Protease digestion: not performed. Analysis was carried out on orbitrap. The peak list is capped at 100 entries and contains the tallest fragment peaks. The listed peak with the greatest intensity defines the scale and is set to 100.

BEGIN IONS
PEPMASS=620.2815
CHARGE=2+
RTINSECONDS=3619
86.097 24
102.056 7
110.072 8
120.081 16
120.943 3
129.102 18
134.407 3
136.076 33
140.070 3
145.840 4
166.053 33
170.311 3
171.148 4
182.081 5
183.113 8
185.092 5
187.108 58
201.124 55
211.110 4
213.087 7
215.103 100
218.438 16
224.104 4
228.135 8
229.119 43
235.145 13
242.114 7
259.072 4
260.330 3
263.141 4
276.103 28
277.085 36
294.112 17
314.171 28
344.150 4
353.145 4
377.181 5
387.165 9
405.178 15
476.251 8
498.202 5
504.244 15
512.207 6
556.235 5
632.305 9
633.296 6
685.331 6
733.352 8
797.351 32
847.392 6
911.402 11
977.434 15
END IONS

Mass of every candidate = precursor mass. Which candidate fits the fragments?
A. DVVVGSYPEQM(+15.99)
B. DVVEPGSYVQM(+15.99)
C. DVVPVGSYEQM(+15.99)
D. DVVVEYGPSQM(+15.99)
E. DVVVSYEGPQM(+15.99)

DVVEPGSYVQM(+15.99), listed as B. b and y ions with a match: 4 for A, 6 for B, 4 for C, 4 for D and 4 for E.

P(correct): 99%
Fragment assignments: 102.056 = Imm-E, 136.076 = Imm-Y, 166.053 = y1, 187.108 = a2, 201.124 = int(VE-CO), 211.110 = int(VE-H2O), 215.103 = b2, 224.104 = int(PGS-H2O), 228.135 = int(VQ), 229.119 = int(VE), 235.145 = int(YV-CO), 242.114 = int(PGS), 263.141 = int(YV), 276.103 = y2-H2O, 277.085 = y2-NH3, 294.112 = y2, 314.171 = b3, 405.178 = int(PGSY), 504.244 = int(PGSYV), 632.305 = int(PGSYVQ), 733.352 = y7-CH4SO, 797.351 = y7, 847.392 = b8